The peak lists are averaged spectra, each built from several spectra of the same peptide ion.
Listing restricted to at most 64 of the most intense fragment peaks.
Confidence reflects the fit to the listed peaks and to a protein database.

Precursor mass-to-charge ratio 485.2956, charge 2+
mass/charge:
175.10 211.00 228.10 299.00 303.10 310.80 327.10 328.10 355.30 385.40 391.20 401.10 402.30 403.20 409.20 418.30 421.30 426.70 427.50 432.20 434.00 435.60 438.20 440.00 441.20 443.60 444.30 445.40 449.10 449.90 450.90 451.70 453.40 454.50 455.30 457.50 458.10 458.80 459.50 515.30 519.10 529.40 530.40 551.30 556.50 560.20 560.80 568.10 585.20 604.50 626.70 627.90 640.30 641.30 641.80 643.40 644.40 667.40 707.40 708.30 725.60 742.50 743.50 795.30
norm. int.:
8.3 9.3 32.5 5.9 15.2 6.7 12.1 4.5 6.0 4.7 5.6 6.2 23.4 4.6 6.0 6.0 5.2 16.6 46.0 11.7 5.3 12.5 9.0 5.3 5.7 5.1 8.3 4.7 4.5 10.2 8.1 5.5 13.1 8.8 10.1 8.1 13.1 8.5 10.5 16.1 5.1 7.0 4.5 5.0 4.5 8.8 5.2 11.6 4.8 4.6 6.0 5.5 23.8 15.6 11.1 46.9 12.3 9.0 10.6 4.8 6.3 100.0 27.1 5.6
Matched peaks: {"175.10": "y1", "211.00": "b2-NH3", "228.10": "b2", "303.10": "y2", "327.10": "b3", "402.30": "y3", "403.20": "y3 isotope", "438.20": "b4-NH3", "455.30": "b4", "515.30": "y4", "551.30": "b5-NH3", "643.40": "y5", "644.40": "y5 isotope", "667.40": "b6", "742.50": "y6", "743.50": "y6 isotope"}
Plausible peptides:
- VQVQLVQR: 0.99
Theoretical neutral mass: 968.5767 Da; Share of listed intensity explained: 45%; Bonds covered: 6 of 7; Stretches of unproven order: V1-Q2

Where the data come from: The origin of the sample is Schizosaccharomyces pombe. The fragmentation method was CID. Low-resolution MS/MS; allow 0.5 m/z on fragment masses.